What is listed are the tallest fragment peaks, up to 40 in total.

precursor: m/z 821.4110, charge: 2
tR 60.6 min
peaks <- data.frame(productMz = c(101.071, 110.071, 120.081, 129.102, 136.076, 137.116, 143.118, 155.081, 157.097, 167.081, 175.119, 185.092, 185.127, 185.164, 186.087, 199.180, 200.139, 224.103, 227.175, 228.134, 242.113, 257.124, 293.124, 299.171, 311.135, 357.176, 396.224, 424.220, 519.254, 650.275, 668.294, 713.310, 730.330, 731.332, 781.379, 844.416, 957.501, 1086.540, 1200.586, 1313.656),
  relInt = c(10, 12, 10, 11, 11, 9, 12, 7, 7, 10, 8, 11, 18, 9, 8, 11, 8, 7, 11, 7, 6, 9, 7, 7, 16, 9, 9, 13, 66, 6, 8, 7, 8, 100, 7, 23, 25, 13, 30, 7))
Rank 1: SGPSLNELIPDGYNR(+10)
Confidence: 99%
Mods: a heavy SILAC label on R15
Elemental formula: C64[13C]6H110N16[15N]4O25
Monoisotopic mass: 1640.8034 Da
Mass error: +2.5 ppm
Observed mass: 1640.807 Da
Peak identities: y6 (731.33), y4 (519.25), y10 (1200.59), y8 (957.50), y7 (844.42), y1 (185.13), b4-18 (311.14), y9 (1086.54), b5-18 (424.22), internal LI (227.18), internal PS (185.09), imm Y (136.08), internal LI-28 (199.18), internal PS-18 (167.08), internal LNE (357.18), internal LN-28 (200.14), internal GP (155.08), internal PS-28 (157.10), internal LN (228.13), y2 (299.17), b3-18 (224.10), b3 (242.11)

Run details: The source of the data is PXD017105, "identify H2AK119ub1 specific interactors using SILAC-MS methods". The sample was obtained from Homo sapiens. Recorded for this sample: strain: HEK293T; material: nuclear extract pull-down; extract: mononucleosome pull-down, in-gel digest; bait: H2AK119ub1 mononucleosome and unmodified H2A mononucleosome mixed. Cleavage enzyme: trypsin. For these measurements the instrument was Q Exactive and fragmentation was done by HCD.